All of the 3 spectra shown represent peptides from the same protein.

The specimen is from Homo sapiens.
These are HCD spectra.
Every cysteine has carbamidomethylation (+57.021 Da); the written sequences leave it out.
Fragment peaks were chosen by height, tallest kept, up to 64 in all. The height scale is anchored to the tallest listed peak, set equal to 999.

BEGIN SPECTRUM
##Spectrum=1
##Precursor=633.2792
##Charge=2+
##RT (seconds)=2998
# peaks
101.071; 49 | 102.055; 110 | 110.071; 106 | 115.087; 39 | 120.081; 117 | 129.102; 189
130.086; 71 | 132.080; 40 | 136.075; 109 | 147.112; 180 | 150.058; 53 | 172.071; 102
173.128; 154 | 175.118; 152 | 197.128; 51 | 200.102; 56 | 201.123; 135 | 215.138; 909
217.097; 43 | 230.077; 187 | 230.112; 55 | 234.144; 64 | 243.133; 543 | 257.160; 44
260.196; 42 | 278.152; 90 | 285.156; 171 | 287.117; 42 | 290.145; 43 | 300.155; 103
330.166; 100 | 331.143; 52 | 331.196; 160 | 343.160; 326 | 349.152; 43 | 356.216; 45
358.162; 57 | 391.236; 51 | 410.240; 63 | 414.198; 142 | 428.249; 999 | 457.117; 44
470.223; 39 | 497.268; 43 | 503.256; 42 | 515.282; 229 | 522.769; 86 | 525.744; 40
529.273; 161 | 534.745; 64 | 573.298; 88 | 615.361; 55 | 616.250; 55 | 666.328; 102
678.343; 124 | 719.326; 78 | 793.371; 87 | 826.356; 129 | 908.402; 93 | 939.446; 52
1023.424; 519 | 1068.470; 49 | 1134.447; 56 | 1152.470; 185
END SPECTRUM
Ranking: {"IEDDDYSPPSK": 0.99}
Fragment assignments:
102.055  Imm-E
129.102  y1-H2O
130.086  y1-NH3
136.075  Imm-Y
147.112  y1
215.138  a2
234.144  y2
243.133  b2
330.166  a3
331.196  y3
358.162  b3
410.240  y4-H2O
428.249  y4
497.268  y5-H2O
515.282  y5
678.343  y6
793.371  y7
908.402  y8
1023.424  y9
1134.447  y10-H2O
1152.470  y10

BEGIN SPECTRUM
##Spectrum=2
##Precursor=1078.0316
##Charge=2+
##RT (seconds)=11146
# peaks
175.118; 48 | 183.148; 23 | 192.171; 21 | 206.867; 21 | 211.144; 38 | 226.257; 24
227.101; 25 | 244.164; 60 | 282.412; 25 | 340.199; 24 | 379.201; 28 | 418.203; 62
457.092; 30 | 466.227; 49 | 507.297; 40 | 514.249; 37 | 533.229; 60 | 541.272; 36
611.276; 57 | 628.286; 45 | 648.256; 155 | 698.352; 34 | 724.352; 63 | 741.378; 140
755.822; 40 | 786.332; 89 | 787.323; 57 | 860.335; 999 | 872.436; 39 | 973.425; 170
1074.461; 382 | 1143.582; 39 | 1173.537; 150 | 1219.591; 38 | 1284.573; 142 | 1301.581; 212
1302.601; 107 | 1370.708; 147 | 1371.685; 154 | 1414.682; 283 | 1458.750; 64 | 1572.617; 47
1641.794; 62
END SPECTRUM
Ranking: {"GVEDLNIIQVTIPDDDNER": 0.99}
Fragment assignments:
175.118  y1
183.148  IP-CO internal
211.144  IP internal
418.203  y3
514.249  b5
533.229  y4
611.276  b6-NH3
628.286  b6
648.256  y5
724.352  b7-NH3
741.378  b7
860.335  y7
973.425  y8
1074.461  y9
1173.537  y10
1284.573  y11-NH3
1301.581  y11
1414.682  y12
1641.794  y14

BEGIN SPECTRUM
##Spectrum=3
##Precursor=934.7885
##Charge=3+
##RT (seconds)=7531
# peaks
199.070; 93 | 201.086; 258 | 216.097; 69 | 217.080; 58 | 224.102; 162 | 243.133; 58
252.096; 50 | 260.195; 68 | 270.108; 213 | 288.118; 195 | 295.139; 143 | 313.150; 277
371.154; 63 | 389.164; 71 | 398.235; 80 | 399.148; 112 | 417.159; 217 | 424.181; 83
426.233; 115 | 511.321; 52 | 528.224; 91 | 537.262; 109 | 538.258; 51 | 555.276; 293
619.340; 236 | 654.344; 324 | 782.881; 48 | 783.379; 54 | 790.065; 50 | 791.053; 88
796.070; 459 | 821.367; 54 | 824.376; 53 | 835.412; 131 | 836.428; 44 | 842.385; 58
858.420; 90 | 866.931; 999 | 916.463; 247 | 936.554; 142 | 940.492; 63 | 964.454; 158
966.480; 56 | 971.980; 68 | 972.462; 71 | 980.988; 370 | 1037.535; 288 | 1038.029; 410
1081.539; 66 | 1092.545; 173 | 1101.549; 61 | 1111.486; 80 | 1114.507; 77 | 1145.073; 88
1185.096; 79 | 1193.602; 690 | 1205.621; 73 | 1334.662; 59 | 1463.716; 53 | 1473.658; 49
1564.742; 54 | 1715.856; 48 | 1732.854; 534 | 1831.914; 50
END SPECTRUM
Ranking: {"ESAEPSQLEVPATEEIKETDGSSQIK": 0.99}
Fragment assignments:
199.070  b2-H2O
201.086  AE internal
216.097  SQ internal
217.080  b2
243.133  LE internal
260.195  y2
270.108  b3-H2O
288.118  b3
295.139  PSQ-H2O internal
313.150  PSQ internal
389.164  a4
399.148  b4-H2O
417.159  b4
426.233  PSQL internal
528.224  PATEE internal
538.258  y10-NH3^2
555.276  PSQLE internal
619.340  y6
654.344  PSQLEV internal
782.881  y14^2
783.379  y14^2 13C
824.376  b8-H2O
835.412  y8
842.385  b8
858.420  y16-NH3^2
866.931  y16^2
916.463  y17^2
964.454  y9
971.980  y18-H2O^2
972.462  y18-NH3^2
980.988  y18^2
1037.535  y19^2
1038.029  y19^2 13C
1092.545  y10
1101.549  y20^2
1145.073  y21^2
1185.096  y22-NH3^2
1193.602  y22^2
1205.621  y11
1334.662  y12
1463.716  y13
1564.742  y14
1732.854  y16
1831.914  y17

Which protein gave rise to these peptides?
General transcription factor II-I (GTF2I, P78347).

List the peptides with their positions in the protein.
IEDDDYSPPSK (313-323), GVEDLNIIQVTIPDDDNER (840-858), ESAEPSQLEVPATEEIKETDGSSQIK (966-991).

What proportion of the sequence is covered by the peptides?
Residues covered: 56; residues in the protein: 998; coverage: 6%.